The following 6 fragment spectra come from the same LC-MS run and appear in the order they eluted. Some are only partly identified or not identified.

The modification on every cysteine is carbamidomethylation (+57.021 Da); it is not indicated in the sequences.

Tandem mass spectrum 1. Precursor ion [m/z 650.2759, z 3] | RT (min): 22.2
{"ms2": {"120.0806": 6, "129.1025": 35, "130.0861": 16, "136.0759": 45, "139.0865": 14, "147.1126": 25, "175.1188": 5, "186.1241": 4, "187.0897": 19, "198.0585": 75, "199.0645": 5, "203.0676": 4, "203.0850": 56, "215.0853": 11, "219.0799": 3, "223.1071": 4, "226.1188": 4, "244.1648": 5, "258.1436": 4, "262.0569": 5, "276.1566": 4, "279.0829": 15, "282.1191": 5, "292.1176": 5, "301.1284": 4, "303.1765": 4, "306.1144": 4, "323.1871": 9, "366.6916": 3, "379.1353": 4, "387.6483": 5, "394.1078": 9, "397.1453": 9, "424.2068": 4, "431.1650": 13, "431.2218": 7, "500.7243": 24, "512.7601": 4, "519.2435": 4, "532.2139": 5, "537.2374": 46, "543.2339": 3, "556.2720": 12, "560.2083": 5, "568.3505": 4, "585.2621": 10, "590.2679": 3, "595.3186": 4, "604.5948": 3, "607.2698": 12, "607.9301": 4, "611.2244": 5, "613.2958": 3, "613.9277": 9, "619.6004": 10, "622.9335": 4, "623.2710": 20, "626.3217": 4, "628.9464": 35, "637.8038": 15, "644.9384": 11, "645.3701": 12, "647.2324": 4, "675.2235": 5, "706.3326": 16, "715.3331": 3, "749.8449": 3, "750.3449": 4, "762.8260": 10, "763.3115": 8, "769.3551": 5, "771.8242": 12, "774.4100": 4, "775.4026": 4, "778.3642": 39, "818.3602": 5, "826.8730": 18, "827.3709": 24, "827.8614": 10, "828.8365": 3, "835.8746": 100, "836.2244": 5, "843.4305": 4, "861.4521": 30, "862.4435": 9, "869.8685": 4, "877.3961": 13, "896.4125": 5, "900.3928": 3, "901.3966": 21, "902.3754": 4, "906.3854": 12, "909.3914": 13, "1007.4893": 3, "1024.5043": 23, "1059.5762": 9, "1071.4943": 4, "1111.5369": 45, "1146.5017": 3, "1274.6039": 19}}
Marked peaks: 147.11 [y1 +K], 276.16 [y2 +E], 645.37 [y5 +NRV], 323.19 [y5(2+)], 774.41 [y6 +E], 431.22 [y7(2+) +S], 1024.50 [y8 +Y], 512.76 [y8(2+)], 1111.54 [y9 +S], 556.27 [y9(2+)], 1274.60 [y10 +Y], 637.80 [y10(2+)], 706.33 [y11(2+) +H], 749.84 [y12(2+) +S], 778.36 [y13(2+) +G], 519.24 [y13(3+)], 835.87 [y14(2+) +N(+0.98)], 909.39 [y15(2+) +M(+15.99)], 279.08 [b2 +MM(+15.99)], 394.11 [b3 +N(+0.98)], 675.22 [b6 +GSH], 129.10 [y1-H2O], 130.09 [y1-NH3], 258.14 [y2-H2O], 843.43 [y7-H2O], 769.36 [y13-H2O(2+)], 826.87 [y14-H2O(2+)], 877.40 [y15-CH4SO(2+)], 900.39 [y15-H2O(2+)], 215.09 [b2-CH4SO], 611.22 [b6-CH4SO], 628.95 [prec-CH4SO(3+)], 282.12 [internal-GSH], 301.13 [internal-HY], 397.15 [internal-N(+0.98)GSH], 136.08 [imm(Y)], 750.34 [y12(2+)+i], 827.37 [y14-H2O(2+)+i]
Peptide call: MM(+15.99)N(+0.98)GSHYSYSENRVEK (high, 85%) or M(+15.99)MN(+0.98)GSHYSYSENRVEK (very low, 15%)
Mass error: -1.7 ppm | Explained intensity: 51% | Taxon: Bos taurus | Precursor neutral mass: 1947.806 Da

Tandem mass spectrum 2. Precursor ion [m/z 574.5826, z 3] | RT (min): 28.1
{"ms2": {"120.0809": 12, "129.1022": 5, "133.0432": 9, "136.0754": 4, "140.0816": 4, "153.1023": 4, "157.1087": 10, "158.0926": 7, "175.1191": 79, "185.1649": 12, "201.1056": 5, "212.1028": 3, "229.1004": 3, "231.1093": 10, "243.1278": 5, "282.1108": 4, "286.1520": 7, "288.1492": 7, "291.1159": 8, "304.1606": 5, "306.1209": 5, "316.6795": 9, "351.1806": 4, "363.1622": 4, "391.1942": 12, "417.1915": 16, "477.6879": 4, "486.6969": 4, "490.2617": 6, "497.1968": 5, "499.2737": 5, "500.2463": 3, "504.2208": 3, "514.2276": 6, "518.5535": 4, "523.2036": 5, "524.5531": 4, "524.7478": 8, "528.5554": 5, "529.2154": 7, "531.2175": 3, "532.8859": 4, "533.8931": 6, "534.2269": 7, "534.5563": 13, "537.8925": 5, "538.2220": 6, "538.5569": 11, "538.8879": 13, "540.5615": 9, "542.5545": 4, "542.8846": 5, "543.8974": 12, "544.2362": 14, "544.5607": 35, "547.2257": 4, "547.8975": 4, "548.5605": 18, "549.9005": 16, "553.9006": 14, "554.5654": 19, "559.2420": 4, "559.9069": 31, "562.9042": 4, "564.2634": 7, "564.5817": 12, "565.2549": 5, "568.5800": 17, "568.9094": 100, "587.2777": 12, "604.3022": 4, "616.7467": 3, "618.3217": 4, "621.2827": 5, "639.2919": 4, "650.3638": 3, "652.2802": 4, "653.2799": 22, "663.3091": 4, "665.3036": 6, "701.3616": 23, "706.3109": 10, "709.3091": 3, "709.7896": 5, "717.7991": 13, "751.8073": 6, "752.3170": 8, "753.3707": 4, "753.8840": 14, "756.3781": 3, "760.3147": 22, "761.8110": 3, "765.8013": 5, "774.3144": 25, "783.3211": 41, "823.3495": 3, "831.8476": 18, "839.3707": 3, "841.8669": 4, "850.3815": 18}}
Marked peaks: none
Peptide call: not identified
Precursor neutral mass: 1720.726 Da

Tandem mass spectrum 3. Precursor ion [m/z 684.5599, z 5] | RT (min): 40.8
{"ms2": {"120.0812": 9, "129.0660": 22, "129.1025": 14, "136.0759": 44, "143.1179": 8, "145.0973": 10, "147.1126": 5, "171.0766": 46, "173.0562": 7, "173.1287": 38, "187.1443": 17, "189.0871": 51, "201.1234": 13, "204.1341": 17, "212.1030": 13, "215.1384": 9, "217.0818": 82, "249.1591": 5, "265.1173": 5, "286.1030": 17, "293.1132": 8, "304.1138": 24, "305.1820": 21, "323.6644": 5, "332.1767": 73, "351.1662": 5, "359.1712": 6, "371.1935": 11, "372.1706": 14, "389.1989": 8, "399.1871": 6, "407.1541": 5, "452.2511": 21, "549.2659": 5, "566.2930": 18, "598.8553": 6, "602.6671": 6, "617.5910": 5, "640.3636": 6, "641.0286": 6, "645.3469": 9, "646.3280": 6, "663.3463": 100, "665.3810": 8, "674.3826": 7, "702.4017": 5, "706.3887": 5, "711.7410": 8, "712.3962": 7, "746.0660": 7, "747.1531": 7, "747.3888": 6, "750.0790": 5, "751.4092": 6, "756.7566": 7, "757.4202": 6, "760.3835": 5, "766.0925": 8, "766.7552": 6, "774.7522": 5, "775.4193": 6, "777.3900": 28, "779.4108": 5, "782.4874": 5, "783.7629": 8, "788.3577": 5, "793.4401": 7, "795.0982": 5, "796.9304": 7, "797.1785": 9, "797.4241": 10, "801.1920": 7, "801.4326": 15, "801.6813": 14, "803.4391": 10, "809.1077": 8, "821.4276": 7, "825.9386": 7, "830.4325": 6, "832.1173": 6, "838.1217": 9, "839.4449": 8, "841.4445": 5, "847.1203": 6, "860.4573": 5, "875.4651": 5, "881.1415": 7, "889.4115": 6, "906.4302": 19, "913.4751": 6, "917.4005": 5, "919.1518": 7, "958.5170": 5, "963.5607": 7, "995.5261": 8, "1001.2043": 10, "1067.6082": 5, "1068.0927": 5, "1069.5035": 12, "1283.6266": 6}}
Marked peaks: 147.11 [y1 +K], 204.13 [y2 +G], 305.18 [y3 +T], 452.25 [y4 +F], 566.29 [y5 +N], 663.35 [y6 +P], 332.18 [y6(2+)], 777.39 [y7 +N], 389.20 [y7(2+)], 906.43 [y8 +E], 1069.50 [y9 +Y], 1283.63 [y11 +TL], 1001.20 [y26(3+)], 217.08 [b2 +TD], 304.11 [b3 +S], 860.46 [b8], 746.07 [b20(3+)], 783.76 [b21(3+) +L], 838.12 [b22(3+) +Y], 881.14 [b23(3+) +E], 919.15 [b24(3+) +N], 129.10 [y1-H2O], 549.27 [y5-NH3], 323.66 [y6-NH3(2+)], 889.41 [y8-NH3], 286.10 [b3-H2O], 399.19 [b4-H2O], 189.09 [a2], 173.13 [internal-SL-CO], 187.14 [internal-IT-CO], 201.12 [internal-SL], 212.10 [internal-NP], 215.14 [internal-IT], 265.12 [internal-YE-CO], 293.11 [internal-YE], 359.17 [internal-PNF], 407.15 [internal-YEN], 640.36 [internal-PIKVDS], 120.08 [imm(F)], 136.08 [imm(Y)]
Peptide call: TDSLSSLRPIKVDSQEHKITLYENPNFTGK isolated at M+1 (very high, 98%)
Explained intensity: 62% | Taxon: Bos taurus | Precursor neutral mass: 3417.763 Da (M+1 peak)

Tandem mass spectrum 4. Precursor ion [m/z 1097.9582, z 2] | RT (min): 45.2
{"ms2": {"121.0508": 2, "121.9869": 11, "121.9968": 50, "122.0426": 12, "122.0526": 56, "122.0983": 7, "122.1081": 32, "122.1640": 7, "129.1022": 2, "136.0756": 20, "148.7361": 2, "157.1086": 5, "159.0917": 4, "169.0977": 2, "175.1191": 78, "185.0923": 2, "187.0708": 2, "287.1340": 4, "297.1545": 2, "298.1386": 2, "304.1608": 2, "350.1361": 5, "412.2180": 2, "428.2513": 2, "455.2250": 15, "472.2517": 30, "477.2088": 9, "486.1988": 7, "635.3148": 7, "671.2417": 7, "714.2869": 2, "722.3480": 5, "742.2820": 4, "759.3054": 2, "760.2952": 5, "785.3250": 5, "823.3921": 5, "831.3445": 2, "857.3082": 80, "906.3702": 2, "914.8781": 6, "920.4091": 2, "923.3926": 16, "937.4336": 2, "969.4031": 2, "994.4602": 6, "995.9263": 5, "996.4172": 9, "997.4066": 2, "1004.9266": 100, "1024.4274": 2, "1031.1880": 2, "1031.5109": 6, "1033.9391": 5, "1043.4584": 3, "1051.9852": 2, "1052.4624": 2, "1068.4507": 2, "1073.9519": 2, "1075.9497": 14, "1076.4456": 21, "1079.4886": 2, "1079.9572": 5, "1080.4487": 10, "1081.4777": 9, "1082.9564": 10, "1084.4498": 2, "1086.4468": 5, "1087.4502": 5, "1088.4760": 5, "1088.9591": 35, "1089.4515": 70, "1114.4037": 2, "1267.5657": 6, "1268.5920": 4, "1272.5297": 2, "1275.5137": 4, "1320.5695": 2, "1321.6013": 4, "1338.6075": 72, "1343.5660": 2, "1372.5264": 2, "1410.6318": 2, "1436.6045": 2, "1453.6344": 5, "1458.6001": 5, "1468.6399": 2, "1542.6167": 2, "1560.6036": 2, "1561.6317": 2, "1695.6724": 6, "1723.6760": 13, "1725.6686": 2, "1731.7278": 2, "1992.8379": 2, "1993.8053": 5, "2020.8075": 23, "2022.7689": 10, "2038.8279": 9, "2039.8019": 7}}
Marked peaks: none
Peptide call: unknown
Precursor neutral mass: 2193.902 Da

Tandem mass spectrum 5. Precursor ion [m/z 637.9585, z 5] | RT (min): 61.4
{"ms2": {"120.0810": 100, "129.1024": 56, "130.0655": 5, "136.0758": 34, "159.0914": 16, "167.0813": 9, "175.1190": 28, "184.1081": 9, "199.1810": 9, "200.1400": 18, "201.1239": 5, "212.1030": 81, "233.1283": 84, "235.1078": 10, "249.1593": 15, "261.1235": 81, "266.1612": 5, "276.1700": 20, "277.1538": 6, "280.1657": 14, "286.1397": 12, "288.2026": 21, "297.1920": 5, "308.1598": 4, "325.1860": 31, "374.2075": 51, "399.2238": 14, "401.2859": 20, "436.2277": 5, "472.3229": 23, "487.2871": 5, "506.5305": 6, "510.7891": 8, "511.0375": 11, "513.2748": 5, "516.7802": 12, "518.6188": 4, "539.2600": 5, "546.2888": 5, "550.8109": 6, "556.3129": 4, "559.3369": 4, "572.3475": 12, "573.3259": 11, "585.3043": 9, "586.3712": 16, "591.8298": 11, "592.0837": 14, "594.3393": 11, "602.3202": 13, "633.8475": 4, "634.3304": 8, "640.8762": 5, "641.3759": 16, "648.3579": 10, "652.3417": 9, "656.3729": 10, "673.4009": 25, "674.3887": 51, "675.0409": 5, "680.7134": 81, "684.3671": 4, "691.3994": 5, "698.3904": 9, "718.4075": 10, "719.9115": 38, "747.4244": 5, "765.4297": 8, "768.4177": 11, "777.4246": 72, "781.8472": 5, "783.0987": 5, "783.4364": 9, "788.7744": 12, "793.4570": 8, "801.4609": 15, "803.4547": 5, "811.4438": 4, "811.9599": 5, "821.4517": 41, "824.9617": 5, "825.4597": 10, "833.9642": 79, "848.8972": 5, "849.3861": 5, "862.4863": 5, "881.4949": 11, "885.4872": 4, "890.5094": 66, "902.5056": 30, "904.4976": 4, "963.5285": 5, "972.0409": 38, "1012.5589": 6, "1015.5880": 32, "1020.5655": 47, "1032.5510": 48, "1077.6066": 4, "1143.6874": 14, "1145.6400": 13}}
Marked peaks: 175.12 [y1 +R], 288.20 [y2 +L], 401.29 [y3 +I], 472.32 [y4 +A], 586.37 [y5 +N], 673.40 [y6 +S], 801.46 [y7 +Q], 902.51 [y8 +T], 1015.59 [y9 +L], 1143.69 [y10 +K], 572.35 [y10(2+)], 640.88 [y11(2+) +H], 691.40 [y12(2+) +T], 719.91 [y13(2+) +G], 777.42 [y14(2+) +D], 518.62 [y14(3+)], 833.96 [y15(2+) +I], 556.31 [y15(3+)], 890.51 [y16(2+) +L], 972.04 [y17(2+) +Y], 648.36 [y17(3+)], 1020.57 [y18(2+) +P], 680.71 [y18(3+)], 718.41 [y19(3+) +L], 788.77 [y21(3+) +PN], 276.17 [b2 +FK], 674.39 [b6], 821.45 [b7 +F], 1032.55 [b9 +PN], 516.78 [b9(2+)], 1145.64 [b10 +L], 573.33 [b10(2+)], 885.49 [y8-NH3], 768.42 [y14-H2O(2+)], 824.96 [y15-H2O(2+)], 825.46 [y15-NH3(2+)], 881.49 [y16-H2O(2+)], 963.53 [y17-NH3(2+)], 656.37 [b6-H2O], 793.46 [a7], 184.11 [internal-PN-CO], 212.10 [internal-PN], 233.13 [internal-PY-CO], 249.16 [internal-YL-CO], 261.12 [internal-PY], 266.16 [internal-HK], 277.15 [internal-YL], 286.14 [internal-GLD], 325.19 [internal-PNL], 374.21 [internal-LPY], 399.22 [internal-LGLD], 585.30 [internal-PNLPY], 602.32 [internal-PYLID], 698.39 [internal-PNLPYL], 120.08 [imm(F)], 136.08 [imm(Y)], 641.38 [y11(2+)+i]
Peptide call: FKLGLDFPNLPYLIDGTHKLTQSNAILR isolated at M+1 (very high, 99%)
Explained intensity: 81% | Precursor neutral mass: 3184.756 Da (M+1 peak)

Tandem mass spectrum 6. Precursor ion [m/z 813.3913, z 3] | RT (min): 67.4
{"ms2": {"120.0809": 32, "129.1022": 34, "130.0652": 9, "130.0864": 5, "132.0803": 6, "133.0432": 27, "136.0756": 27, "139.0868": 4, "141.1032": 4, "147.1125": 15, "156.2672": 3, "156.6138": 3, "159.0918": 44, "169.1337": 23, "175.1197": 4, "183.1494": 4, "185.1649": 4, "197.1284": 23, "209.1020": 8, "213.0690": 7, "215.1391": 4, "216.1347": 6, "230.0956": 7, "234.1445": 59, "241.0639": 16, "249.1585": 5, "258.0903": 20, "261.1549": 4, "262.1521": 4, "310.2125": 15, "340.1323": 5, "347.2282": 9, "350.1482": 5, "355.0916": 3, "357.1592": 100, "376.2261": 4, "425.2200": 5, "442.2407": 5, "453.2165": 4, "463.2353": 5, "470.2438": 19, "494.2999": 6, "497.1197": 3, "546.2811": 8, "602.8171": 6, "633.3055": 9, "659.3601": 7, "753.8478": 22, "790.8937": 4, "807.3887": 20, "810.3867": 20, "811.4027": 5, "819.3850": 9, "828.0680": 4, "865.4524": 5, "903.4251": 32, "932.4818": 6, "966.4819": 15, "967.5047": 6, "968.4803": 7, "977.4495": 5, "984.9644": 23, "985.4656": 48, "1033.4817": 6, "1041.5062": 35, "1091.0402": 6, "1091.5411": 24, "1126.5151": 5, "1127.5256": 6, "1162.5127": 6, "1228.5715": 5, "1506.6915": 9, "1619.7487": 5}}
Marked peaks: none
Peptide call: no peptide assigned
Precursor neutral mass: 2437.152 Da

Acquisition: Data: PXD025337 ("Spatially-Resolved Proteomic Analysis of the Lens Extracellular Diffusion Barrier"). Species of origin: Bos taurus. The proteins were cleaved with trypsin. Note that the data were acquired on Q Exactive Plus with HCD fragmentation.